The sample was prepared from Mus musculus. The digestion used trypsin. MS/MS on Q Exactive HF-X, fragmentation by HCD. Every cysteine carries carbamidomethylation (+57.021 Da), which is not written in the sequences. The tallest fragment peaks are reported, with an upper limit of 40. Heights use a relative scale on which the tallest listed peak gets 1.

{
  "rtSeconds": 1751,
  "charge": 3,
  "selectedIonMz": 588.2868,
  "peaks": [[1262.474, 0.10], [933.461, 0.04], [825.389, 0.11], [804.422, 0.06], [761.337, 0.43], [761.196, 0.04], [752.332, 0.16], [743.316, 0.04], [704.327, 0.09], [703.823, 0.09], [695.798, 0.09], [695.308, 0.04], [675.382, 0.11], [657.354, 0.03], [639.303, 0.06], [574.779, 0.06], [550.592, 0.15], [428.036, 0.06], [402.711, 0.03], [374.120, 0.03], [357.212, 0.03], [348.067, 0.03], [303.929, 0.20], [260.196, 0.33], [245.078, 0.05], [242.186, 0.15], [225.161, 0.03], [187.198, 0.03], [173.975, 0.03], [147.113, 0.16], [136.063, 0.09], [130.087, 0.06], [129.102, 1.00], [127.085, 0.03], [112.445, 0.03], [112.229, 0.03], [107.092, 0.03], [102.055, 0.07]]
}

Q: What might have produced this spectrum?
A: LKDEETNEESGRDLK (99%)

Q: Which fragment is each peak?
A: 147.113 = y1, 260.196 = y2, 675.382 = y6, 804.422 = y7, 402.711 = y7²⁺, 933.461 = y8, 574.779 = y10²⁺, 639.303 = y11²⁺, 703.823 = y12²⁺, 761.337 = y13²⁺, 825.389 = y14²⁺, 550.592 = y14³⁺, 242.186 = b2, 357.212 = b3, 752.332 = b13²⁺, 129.102 = y1-H2O, 130.087 = y1-NH3, 695.308 = y12-NH3²⁺, 225.161 = b2-NH3, 245.078 = int. DE, 374.120 = int. DEE, 102.055 = immonium E, 704.327 = y12²⁺ M+1